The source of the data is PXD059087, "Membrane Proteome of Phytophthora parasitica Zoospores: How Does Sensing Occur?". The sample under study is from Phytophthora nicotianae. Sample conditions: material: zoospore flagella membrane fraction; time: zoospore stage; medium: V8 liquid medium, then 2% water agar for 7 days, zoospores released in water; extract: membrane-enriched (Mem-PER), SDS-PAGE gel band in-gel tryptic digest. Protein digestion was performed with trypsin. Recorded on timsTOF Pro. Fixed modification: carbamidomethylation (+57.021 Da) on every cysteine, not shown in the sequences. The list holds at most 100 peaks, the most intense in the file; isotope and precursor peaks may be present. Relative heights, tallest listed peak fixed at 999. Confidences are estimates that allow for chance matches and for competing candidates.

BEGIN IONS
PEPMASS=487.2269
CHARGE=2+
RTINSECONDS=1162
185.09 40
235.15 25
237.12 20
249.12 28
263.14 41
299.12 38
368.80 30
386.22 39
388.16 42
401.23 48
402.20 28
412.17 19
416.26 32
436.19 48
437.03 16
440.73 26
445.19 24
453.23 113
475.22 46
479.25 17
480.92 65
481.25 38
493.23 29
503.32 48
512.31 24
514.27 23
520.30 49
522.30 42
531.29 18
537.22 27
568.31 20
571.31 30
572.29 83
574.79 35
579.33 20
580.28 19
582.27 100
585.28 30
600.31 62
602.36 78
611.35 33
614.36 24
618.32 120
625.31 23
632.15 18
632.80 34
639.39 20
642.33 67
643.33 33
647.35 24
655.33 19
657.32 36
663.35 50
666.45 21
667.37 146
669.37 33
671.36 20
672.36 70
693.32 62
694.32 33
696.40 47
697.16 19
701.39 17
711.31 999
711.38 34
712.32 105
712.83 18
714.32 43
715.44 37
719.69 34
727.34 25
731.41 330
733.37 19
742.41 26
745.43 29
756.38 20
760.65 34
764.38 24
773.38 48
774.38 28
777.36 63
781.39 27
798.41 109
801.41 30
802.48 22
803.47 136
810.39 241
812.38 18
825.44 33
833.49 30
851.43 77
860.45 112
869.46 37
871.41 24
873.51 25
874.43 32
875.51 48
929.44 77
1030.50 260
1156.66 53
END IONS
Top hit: YVEEFMR [95%]
PTMs: none | Molecular formula: C44H64N10O13S | Error: +1.8 ppm | Intensity explained: 28% | Bond coverage: 4 of 6 | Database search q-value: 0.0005 | Neutral mass: 972.439 Da | Order not shown by the fragments: F5-R7
Ion assignments:
453.23	y3
582.27	y4
711.31	y5
810.39	y6
263.14	b2
235.15	a2
712.32	y5 isotope